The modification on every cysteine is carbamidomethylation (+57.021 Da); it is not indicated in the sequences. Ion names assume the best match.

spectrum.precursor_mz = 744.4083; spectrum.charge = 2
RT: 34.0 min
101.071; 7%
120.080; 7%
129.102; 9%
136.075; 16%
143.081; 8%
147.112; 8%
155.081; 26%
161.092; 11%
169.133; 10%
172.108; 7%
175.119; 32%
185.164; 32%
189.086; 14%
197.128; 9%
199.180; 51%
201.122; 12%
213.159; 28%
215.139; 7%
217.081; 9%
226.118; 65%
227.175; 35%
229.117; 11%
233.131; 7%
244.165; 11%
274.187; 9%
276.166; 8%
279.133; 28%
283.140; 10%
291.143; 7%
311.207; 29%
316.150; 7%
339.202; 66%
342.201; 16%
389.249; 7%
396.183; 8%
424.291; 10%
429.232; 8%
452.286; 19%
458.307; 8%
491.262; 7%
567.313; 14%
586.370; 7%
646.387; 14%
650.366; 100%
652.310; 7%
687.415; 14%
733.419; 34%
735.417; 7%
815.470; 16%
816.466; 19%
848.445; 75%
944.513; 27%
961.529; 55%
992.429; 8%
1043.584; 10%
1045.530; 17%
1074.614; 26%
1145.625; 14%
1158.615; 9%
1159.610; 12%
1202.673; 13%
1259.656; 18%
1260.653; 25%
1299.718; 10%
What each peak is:
  161.092 a2
  175.119 y1
  189.086 b2
  226.118 internal PGA
  276.166 y2
  316.150 internal IDS
  339.202 internal PGAL
  342.201 internal LID
  389.249 y3
  396.183 b5-H2O
  429.232 internal LIDS
  452.286 internal PGALI
  567.313 internal PGALID
  646.387 y6
  650.366 y13²⁺
  733.419 y7
  848.445 y8
  961.529 y9
  1074.614 y10
  1202.673 y12
  1299.718 y13
Rank 1: STPGALIDSGTVITR 0.99
Modifications: none | Elemental formula: C63H110N18O23 | Precursor mass error: +2.0 ppm | Matched intensity: 49% | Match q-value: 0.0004 | Specificity: one end was not made by the enzyme

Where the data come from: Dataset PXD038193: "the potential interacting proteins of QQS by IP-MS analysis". The biological source of the sample is Arabidopsis thaliana. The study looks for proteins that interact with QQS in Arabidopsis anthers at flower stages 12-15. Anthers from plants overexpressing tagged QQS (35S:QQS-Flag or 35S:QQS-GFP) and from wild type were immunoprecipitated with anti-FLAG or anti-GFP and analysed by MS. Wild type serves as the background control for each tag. Digested with trypsin. MS instrument: LTQ | fragmentation: HCD.